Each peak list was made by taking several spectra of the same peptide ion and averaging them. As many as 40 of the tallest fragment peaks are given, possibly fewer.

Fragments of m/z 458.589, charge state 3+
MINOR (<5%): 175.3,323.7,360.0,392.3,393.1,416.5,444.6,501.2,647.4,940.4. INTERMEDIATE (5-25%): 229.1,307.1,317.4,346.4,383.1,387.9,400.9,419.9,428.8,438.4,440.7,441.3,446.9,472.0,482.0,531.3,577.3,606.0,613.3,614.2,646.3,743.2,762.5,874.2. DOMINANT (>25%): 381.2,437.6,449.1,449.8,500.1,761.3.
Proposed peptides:
* VTTVVIDDDVAVK	near certain
PTMs: none
Calculated monoisotopic mass: 1372.7450 Da
Share of listed intensity explained: 54%
Fragment matches: y8^2 (437.6), y7 (761.3), b5 (500.1), y7^2 (381.2), b12^2 (614.2), y6 (646.3), b6 (613.3), b4 (400.9), y8-H2O^2 (428.8), b6^2 (307.1), y8 (874.2), y7-H2O (743.2), b4-H2O (383.1), y2-NH3 (229.1), y5 (531.3), y6^2 (323.7), b5 M+1 (501.2), y6 M+1 (647.4), b9-H2O (940.4)

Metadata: Source organism: Escherichia coli. Fragmentation by CID. Low-resolution MS/MS; allow 0.5 m/z on fragment masses.